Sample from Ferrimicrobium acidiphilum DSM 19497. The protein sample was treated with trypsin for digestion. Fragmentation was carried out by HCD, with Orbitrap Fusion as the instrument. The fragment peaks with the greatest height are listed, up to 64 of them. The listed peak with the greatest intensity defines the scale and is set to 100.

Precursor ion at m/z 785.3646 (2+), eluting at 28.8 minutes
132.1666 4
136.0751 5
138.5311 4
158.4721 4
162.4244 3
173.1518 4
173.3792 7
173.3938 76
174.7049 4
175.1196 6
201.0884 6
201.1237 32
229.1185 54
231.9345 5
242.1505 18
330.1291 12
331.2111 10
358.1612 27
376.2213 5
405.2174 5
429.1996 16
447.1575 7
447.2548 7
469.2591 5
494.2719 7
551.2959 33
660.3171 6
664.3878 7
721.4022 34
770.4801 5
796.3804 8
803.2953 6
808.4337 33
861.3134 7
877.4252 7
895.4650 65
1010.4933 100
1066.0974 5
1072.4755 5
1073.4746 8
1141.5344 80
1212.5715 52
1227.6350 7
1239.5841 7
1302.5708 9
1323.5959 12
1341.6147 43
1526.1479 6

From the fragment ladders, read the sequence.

Precursor neutral mass is 1568.715 Da (m/z 785.3646, charge state 2+).

The y-ion series, read from the C-terminus, with a start of 19.018 (water plus a proton):
y1 175.1196: +156.1018 = R
y? 331.2111: +156.0915 = possibly R, or G + V
y? 494.2719: +163.0608 = Y
y? 551.2959: +57.0240 = G
y? 721.4022: +170.1063 = possibly A + V, or G + L/I
y? 808.4337: +87.0315 = S
y? 895.4650: +87.0313 = S
y? 1010.4933: +115.0283 = D
y? 1141.5344: +131.0411 = M
y? 1212.5715: +71.0371 = A
y? 1341.6147: +129.0432 = E
From the last y ion to the whole peptide (MH+): 228.11 = possibly D + L/I, or E + V, or M + P

Series: b; read from: N-terminus; start: a proton (1.007):
b2 229.1185: +228.1112 = possibly D + L/I, or E + V, or M + P
b3 358.1612: +129.0427 = E
b4 429.1996: +71.0384 = A

Putting the steps together: [228.1112 Da]EAMDSS[170.1063 Da]GY[156.0915 Da]R. This is not a full sequence.

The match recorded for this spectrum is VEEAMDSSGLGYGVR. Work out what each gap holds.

Gap 228.1112 -> VE (228.111)
Gap 170.1063 -> GL (170.106)
Gap 156.0915 -> GV (156.090)
Whole peptide: calculated 1568.714 Da, measured 1568.715.

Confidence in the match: 0.99
Explained peaks:
175.1196 → y1 +R
331.2111 → y3 +GV
494.2719 → y4 +Y
551.2959 → y5 +G
721.4022 → y7 +GL
808.4337 → y8 +S
895.4650 → y9 +S
1010.4933 → y10 +D
1141.5344 → y11 +M
1212.5715 → y12 +A
1341.6147 → y13 +E
229.1185 → b2 +VE
358.1612 → b3 +E
429.1996 → b4 +A
1323.5959 → y13-H2O
201.1237 → a2
201.0884 → internal EA
330.1291 → internal EEA
447.1575 → internal EAMD
136.0751 → imm. Y